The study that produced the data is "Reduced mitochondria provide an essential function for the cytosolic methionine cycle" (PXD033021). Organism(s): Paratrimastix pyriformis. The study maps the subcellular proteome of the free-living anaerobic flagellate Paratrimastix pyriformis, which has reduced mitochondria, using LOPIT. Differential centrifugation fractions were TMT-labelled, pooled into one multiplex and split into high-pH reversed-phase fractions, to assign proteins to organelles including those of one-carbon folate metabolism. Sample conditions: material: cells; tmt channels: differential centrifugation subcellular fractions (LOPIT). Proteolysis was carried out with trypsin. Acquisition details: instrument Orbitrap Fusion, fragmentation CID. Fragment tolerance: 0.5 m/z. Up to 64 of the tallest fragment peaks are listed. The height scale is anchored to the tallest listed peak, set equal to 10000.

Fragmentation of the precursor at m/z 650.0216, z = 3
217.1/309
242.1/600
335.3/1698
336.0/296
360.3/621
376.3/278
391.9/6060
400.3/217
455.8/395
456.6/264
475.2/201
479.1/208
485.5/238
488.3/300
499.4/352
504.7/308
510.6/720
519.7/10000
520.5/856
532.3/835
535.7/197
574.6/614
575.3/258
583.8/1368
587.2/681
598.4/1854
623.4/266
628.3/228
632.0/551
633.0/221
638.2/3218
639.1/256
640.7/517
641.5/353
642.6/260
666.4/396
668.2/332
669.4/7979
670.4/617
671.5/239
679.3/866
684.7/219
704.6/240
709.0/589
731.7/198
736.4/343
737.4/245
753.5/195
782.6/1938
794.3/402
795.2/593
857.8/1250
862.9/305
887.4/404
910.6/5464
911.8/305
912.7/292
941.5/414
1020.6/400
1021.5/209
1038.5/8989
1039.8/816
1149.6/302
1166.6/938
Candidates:
1. (tmt)-VVAVAIQPFDFGDGQR (prob. 0.99)
Modifications: a TMT 6/10/11-plex tag on the N-terminus | Elemental formula: C86[13C]4H139N22[15N]O25 | Intensity explained: 73% | Cleavages seen: 11 of 15 | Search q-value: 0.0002 | From protein: PH domain-containing protein (PAPYR_4123, A0ABQ8UKJ0) | Location: 601-616
Annotation: b(5)++ = 335.3 | y(3) = 360.3 | b(6)++ = 391.9 | a(2) = 400.3 | y(4) = 475.2 | b(3) = 499.4 | y(9)++ = 519.7 | y(5) = 532.3 | y(10)++ = 583.8 | b(4) = 598.4 | b(5) = 669.4 | b(5) isotope = 670.4 | y(6) = 679.3 | b(11)++ = 709.0 | b(6) = 782.6 | y(7) = 794.3 | b(13)++ = 795.2 | b(7) = 910.6 | y(8) = 941.5 | y(9) = 1038.5 | y(10) = 1166.6